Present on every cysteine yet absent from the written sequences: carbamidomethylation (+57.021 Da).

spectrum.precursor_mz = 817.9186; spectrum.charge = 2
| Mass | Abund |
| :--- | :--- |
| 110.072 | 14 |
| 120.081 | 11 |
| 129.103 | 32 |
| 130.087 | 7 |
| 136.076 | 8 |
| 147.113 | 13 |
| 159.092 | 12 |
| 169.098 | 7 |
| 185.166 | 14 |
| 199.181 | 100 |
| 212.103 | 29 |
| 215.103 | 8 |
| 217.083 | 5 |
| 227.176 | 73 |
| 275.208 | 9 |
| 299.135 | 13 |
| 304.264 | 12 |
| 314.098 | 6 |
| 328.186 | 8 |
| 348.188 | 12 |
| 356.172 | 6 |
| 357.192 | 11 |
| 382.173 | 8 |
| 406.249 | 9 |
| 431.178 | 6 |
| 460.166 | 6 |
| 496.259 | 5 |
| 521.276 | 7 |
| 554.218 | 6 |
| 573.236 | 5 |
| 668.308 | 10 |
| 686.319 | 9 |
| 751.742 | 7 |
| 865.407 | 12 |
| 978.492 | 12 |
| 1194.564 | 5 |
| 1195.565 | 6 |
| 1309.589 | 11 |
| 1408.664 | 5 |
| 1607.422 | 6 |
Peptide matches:
- LLVDSELSEQDMKK (99%)
Elemental formula: C69H119N17O26S | Mass error: -0.4 ppm | Cleavages seen: 9 of 13 | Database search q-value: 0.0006 | Neutral mass: 1633.823 Da | Stretches of unproven order: S5-E6, S8-Q10
Matched peaks:
199.18: a2
227.18: b2
129.10: y1-H2O
147.11: y1
978.49: y8
865.41: y7
1309.59: y11
406.25: y3
275.21: y2
215.10: internal VD
328.19: internal LVD
521.28: y4
130.09: y1-NH3
1195.57: y10 iso1
460.17: internal SEQD
431.18: internal VDSE
217.08: internal SE
1408.66: y12
1194.56: y10

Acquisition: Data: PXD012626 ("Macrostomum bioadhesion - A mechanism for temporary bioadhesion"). Sample species: Macrostomum lignano. Footprint, tail tissue or PNA pull-down proteins reduced (DTT), alkylated (iodoacetamide), digested with trypsin, chymotrypsin, V8, LysC or LysN, ZipTip C18 cleanup; nano-HPLC C18 column coupled to Q Exactive. The sample: strain: DV1. The peptides come from proteins digested with trypsin. Fragment spectra were generated by HCD and measured on Q Exactive.